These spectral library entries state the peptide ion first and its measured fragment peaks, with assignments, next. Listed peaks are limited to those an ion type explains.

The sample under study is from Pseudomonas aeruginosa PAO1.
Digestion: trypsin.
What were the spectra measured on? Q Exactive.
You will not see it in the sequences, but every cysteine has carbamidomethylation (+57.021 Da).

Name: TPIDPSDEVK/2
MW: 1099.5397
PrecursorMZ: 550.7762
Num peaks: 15
171.113 34 a2
199.108 28 b2
228.171 3 y2-H2O
246.181 19 y2
300.119 10 int(DPS)
326.171 33 int(PID)
357.214 7 y3-H2O
375.223 4 y3
427.221 15 b4
429.161 21 int(PSDE)
500.251 30 y9++
528.230 16 int(PSDEV)
674.334 100 y6
789.357 45 y7
902.445 23 y8
Match confidence: 0.99

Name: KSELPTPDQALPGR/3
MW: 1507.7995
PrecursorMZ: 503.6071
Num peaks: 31
155.081 6 int(PG)
157.134 4 int(AL-CO)
165.100 9 y3++
175.118 33 y1
185.092 6 int(PD-CO)
185.128 5 int(AL)
199.107 4 b2-NH3
213.086 26 int(PD)
215.115 4 y2-NH3
217.081 4 int(SE)
232.139 5 y2
312.165 27 y3-NH3
329.192 100 y3
341.144 21 int(PDQ)
412.184 6 int(PDQA)
425.722 6 b8-H2O++
427.228 17 y8++
430.265 5 a4
440.247 8 b4-H2O
442.275 42 y4
458.261 36 b4
513.313 53 y5
525.262 7 b10-H2O++
624.346 10 y6-NH3
628.367 7 a6
638.345 6 b6-H2O
641.372 31 y6
656.356 32 b6
739.369 7 y7-NH3
756.400 10 y7
853.454 19 y8
Match confidence: 0.99

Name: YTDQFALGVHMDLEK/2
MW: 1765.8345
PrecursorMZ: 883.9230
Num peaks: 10
237.123 29 a2
247.107 23 b2-H2O
265.118 31 b2
389.240 28 y3
635.302 37 y5
772.366 54 y6
928.461 100 y8
1041.529 48 y9
1112.589 83 y10
1259.642 40 y11
Match confidence: 0.99

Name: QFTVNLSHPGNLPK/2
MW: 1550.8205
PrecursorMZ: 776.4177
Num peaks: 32
173.128 11 int(TV-CO)
200.139 6 int(NL-CO)
201.124 7 int(TV)
226.156 12 y2-H2O
228.134 12 int(NL)
244.165 79 y2
248.139 47 a2
258.124 15 b2-H2O
269.124 21 int(PGN)
276.135 29 b2
357.249 6 y3
359.172 28 b3-H2O
360.158 19 b3-NH3
377.182 19 b3
382.206 24 int(PGNL)
459.224 14 b4-NH3
573.274 13 b5-NH3
589.788 6 b11-NH3++
625.366 100 y6
686.353 13 b6-NH3
762.424 20 y7
767.417 6 precursor-H2O++
767.912 26 precursor-NH3++
849.450 34 y8
909.460 13 b8-H2O
962.525 36 y9
1059.548 6 y10-NH3
1076.589 41 y10
1175.660 20 y11
1178.548 5 b11-NH3
1276.696 29 y12
1291.642 6 b12-NH3
Match confidence: 0.99